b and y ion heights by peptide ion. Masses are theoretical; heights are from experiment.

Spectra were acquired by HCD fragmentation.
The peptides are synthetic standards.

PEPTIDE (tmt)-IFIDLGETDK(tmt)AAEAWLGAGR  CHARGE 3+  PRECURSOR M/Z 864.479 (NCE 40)
175.119 33 y1
232.140 11 y2
303.178 8 y3
343.254 99 b1
360.199 30 y4
473.283 20 y5
490.323 72 b2
603.407 23 b3
659.362 16 y6
679.891 76 y11²⁺
718.434 100 b4
730.399 51 y7
737.404 7 y12²⁺
787.928 13 y13²⁺
795.961 8 b10²⁺
831.518 22 b5
852.449 4 y14²⁺
859.442 16 y8
866.998 12 b12²⁺
880.960 13 y15²⁺
888.539 13 b6
930.479 21 y9
931.519 36 b13²⁺
937.502 31 y16²⁺
967.038 15 b14²⁺
995.016 8 y17²⁺
1001.516 23 y10
1017.582 13 b7
1051.558 7 y18²⁺
1060.077 2 b15²⁺
1118.630 3 b8
1125.092 12 y19²⁺
1209.159 4 b19²⁺
1233.656 16 b9
1358.774 10 y11
1473.801 3 y12
1574.849 3 y13
1760.913 4 y15
1873.997 2 y16

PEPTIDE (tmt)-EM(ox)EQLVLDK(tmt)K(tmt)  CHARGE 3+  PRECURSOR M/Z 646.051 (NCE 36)
359.213 14 b1
367.270 100 y2²⁺
376.276 11 y1
424.784 9 y3²⁺
481.326 14 y4²⁺
506.248 3 b2
530.860 11 y5²⁺
587.402 9 y6²⁺
635.291 5 b3
651.431 15 y7²⁺
715.953 13 y8²⁺
733.534 11 y2
763.349 7 b4
780.939 5 b9²⁺
789.470 6 y9²⁺
848.561 9 y3
876.433 7 b5
961.645 13 y4
975.502 4 b6
1060.713 5 y5
1088.586 2 b7
1173.797 3 y6
1203.613 8 b8

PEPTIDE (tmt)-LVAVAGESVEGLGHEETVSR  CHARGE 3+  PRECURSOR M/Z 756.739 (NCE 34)
175.119 13 y1
262.151 15 y2
343.254 18 b1
361.219 7 y3
429.209 46 y7²⁺
442.323 23 b2
457.720 37 y8²⁺
462.267 18 y4
513.360 45 b3
542.773 44 y10²⁺
591.310 33 y5
607.294 23 y11²⁺
612.428 90 b4
656.828 13 y12²⁺
683.465 71 b5
700.344 16 y13²⁺
720.352 55 y6
740.487 48 b6
774.933 7 b14²⁺
793.376 4 y15²⁺
828.895 3 y16²⁺
839.454 8 b15²⁺
857.411 36 y7
869.529 50 b7
903.975 8 b16²⁺
913.948 3 y18²⁺
914.433 100 y8
954.499 4 b17²⁺
956.561 50 b8
1027.517 19 y9
1055.630 12 b9
1084.538 71 y10
1184.672 15 b10
1213.581 55 y11
1241.694 17 b11
1312.649 12 y12
1354.778 7 b12
1399.681 8 y13
1411.799 9 b13

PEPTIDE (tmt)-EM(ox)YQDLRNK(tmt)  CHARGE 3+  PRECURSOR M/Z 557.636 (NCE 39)
323.714 1 y3²⁺
359.213 4 b1
376.276 3 y1
380.256 100 y4²⁺
490.319 7 y2
506.248 2 b2
583.330 2 y7²⁺
912.397 4 b5